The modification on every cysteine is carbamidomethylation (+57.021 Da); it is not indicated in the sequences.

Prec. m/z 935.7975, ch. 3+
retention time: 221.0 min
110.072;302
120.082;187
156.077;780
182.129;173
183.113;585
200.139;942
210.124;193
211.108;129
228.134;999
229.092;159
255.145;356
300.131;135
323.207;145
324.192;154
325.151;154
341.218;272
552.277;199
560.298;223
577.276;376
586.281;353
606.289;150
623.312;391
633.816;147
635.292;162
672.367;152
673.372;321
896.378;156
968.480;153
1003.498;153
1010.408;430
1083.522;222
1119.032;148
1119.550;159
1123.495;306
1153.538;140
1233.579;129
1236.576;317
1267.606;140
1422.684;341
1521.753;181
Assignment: QVINNACATQAIVSVLLNCTHQDVH
ID confidence: almost certain
Calculated monoisotopic mass: 2804.3698 Da; Error: +0.3 ppm; Intensity explained: 71%; Protein match: Ubiquitin carboxyl-terminal hydrolase isozyme L5 (UCHL5, Q9Y5K5); Residues: 82-106; Residues whose order the peaks leave open: Q1-V2, A8-I12, S14-V15, C19-T20, H21-D23
Interpreted peaks:
* 228.134 = b2
* 200.139 = a2
* 156.077 = y1
* 1010.408 = y8
* 623.312 = b6-17
* 255.145 = y2
* 1422.684 = y12
* 1236.576 = y10
* 1123.495 = y9
* 110.072 = imm(H)
* 341.218 = b3
* 1083.522 = y19^2
* 552.277 = b5-17
* 210.124 = b2-18
* 1521.753 = y13
* 635.292 = y5
* 229.092 = internal NN
* 896.378 = y7
* 324.192 = b3-17
* 1003.498 = y18^2
* 1119.032 = y20^2
* 323.207 = b3-18
* 1153.538 = b11-18
* 1267.606 = b12-17
* 300.131 = internal NNA
* 211.108 = b2-17

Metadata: Origin (species): Homo sapiens. Recorded for this sample: material: formalin-fixed paraffin-embedded tumor tissue; clinical group: diffuse large B-cell lymphoma; mixed: patient tumor and super-SILAC cell line standard; extract: tryptic peptides, strong anion exchange fractionation. Precursor fragmentation: HCD.